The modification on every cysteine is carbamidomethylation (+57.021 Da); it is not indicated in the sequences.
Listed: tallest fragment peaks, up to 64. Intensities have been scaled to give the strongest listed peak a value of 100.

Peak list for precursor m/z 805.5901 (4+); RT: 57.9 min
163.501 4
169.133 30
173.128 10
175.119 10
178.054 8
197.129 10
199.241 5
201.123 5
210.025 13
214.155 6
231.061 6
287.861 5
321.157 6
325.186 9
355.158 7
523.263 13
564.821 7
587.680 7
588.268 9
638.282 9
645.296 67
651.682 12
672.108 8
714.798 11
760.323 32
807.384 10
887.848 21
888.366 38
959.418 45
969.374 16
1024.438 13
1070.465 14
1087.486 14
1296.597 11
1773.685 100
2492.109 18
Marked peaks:
m/z 175.119: y1
m/z 588.268: y4
m/z 645.296: y5
m/z 760.323: y6
m/z 959.418: y8
m/z 1087.486: y9
m/z 714.798: b11^2+
m/z 1773.685: b14
m/z 321.157: y2-NH3
m/z 1070.465: y9-NH3
m/z 887.848: y15-NH3^2+
m/z 169.133: internal PV-CO
m/z 197.129: internal PV
m/z 231.061: internal DD
m/z 325.186: internal PVQ
Proposed peptide: RSYTRFEEEDDDDDYPVQAQDGSYYR (prob. 90%)
Modifications: none | Chemical formula: C137H191N37O54 | Theoretical neutral mass: 3218.3337 Da | Error: -0.7 ppm | Share of listed intensity explained: 63% | Backbone bonds with an ion: 8 of 25

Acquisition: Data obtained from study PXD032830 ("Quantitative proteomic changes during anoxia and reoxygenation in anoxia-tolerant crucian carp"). Conditions of this sample: organism: Carassius carassius. enzyme=trypsin. Which instrument? Q Exactive.